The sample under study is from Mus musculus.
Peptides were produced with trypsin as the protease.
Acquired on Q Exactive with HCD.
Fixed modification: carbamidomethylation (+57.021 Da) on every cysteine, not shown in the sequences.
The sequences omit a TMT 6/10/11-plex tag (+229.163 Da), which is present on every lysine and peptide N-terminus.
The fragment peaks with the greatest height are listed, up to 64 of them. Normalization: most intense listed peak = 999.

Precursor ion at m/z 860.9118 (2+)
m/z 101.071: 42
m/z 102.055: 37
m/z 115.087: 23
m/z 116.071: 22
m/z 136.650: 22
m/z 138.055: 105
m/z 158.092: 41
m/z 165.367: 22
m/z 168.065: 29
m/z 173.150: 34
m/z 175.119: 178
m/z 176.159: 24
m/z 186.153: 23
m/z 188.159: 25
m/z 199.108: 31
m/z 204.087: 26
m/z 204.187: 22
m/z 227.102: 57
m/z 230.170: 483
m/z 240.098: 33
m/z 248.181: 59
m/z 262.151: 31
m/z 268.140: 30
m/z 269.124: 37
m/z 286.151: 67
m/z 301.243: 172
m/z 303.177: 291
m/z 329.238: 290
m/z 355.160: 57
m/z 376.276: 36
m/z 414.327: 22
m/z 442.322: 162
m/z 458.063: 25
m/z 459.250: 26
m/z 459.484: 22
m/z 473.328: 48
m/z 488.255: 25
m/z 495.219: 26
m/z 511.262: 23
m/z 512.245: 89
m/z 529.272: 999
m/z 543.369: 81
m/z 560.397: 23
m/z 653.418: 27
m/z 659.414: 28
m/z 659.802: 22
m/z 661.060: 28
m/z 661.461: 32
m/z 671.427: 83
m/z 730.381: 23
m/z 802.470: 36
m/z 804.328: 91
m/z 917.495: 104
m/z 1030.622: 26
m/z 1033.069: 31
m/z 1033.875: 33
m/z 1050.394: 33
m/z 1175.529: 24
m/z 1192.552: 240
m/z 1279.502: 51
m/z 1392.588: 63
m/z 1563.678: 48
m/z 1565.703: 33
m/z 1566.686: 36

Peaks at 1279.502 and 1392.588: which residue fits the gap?
Here the gap is 113.086, a match for leucine or isoleucine (L/I) with its residue mass of 113.084.

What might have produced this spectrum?
VLTQMDCDPEQR 99%

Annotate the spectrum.
101.071 imm Q, 102.055 imm E, 158.092 y1-17, 175.119 y1, 199.108 PE-28 internal, 227.102 PE internal, 230.170 intact tag, 286.151 y2-17, 301.243 a1, 303.177 y2, 329.238 b1, 355.160 PEQ internal, 414.327 a2, 442.322 b2, 511.262 y4-18, 512.245 y4-17, 529.272 y4, 543.369 b3, 653.418 b4-18, 671.427 b4, 802.470 b5, 804.328 y6, 917.495 b6, 1050.394 y8, 1175.529 b8-17, 1192.552 b8, 1279.502 y10, 1392.588 y11

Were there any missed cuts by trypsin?
None present.

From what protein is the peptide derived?
Dystonin (Dst, Q91ZU6), residues 3182 to 3193.

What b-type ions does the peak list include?
b1, b2, b3, b4, b5, b6 and b8.

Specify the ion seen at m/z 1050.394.
Assignment for m/z 1050.394: y8, i.e. the last 8 residues (MDCDPEQR), charge 1+.